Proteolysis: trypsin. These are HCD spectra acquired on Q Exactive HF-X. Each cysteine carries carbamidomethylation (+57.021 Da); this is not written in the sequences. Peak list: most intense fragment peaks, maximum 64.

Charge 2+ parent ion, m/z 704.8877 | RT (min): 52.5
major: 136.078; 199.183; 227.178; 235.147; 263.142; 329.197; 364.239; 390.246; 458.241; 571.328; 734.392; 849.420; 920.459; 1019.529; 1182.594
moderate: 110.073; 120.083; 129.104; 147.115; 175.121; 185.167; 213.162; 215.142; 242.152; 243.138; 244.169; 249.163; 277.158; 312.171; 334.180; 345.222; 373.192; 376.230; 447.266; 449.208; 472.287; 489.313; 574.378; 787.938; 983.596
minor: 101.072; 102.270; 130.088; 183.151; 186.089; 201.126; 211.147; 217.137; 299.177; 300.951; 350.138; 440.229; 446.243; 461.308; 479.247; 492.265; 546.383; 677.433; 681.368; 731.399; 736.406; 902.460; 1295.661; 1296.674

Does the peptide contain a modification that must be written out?
None.

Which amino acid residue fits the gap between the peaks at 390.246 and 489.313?
The two peaks differ by 99.067; this matches valine (V), residue mass 99.068.

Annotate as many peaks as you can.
{"175.121": "y1 +R", "329.197": "y3 +PG", "458.241": "y4 +E", "571.328": "y5 +I", "734.392": "y6 +Y", "849.420": "y7 +D", "920.459": "y8 +A", "1019.529": "y9 +V", "1182.594": "y10 +Y", "227.178": "b2 +II", "390.246": "b3 +Y", "489.313": "b4 +V", "312.171": "y3-NH3", "440.229": "y4-H2O", "199.183": "a2", "215.142": "internal IE-CO", "235.147": "internal YV-CO", "243.138": "internal IE", "249.163": "internal IY-CO", "263.142": "internal YV", "277.158": "internal IY", "334.180": "internal YVA", "350.138": "internal ADY", "376.230": "internal IYV", "447.266": "internal IYVA", "449.208": "internal YVAD", "136.078": "immonium Y"}

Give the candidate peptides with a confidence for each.
* IIYVADYIEPGR: very high, 99%

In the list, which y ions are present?
y1, y3, y4, y5, y6, y7, y8, y9 and y10.

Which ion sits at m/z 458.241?
Peak at m/z 458.241, assigned y4: the last 4 residues (EPGR), charge 1+.